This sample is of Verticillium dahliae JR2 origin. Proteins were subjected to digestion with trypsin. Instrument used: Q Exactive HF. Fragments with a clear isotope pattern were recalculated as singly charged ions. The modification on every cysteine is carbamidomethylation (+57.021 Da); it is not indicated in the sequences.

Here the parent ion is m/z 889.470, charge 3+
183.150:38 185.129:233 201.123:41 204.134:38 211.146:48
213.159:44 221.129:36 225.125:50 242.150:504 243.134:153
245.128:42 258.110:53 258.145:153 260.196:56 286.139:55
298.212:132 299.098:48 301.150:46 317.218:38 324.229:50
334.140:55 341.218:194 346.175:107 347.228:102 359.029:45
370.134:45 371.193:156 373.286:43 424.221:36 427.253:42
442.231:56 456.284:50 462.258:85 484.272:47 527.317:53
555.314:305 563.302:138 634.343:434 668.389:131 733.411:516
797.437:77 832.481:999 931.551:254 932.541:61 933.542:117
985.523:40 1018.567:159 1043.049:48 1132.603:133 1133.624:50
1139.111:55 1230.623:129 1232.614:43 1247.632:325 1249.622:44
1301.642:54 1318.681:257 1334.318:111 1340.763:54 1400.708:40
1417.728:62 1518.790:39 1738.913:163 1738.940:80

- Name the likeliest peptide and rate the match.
  ALLEGAIETSYTVADNSVVVATDSIK
Est. probability: 0.90
Other contenders: n/a

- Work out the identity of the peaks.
  185.129 [b2]; 201.123 [internal TV]; 225.125 [internal LE-H2O]; 242.150 [internal GAI]; 243.134 [internal LE]; 258.110 [internal EGA]; 260.196 [y2]; 286.139 [internal VAD]; 298.212 [b3]; 301.150 [internal NSV]; 347.228 [y3]; 371.193 [internal LEGA]; 427.253 [b4]; 456.284 [a5]; 462.258 [y4]; 484.272 [b5]; 527.317 [a6]; 555.314 [b6]; 563.302 [y5]; 634.343 [y6]; 668.389 [b7]; 733.411 [y7]; 797.437 [b8]; 832.481 [y8]; 931.551 [y9]; 985.523 [b10]; 1018.567 [y10]; 1132.603 [y11]; 1230.623 [y12-NH3]; 1232.614 [y24-H2O++]; 1247.632 [y12]; 1249.622 [b12]; 1301.642 [y13-NH3]; 1318.681 [y13]; 1400.708 [y14-NH3]; 1417.728 [y14]; 1518.790 [y15]

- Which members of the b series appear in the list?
  b2, b3, b4, b5, b6, b7, b8, b10 and b12.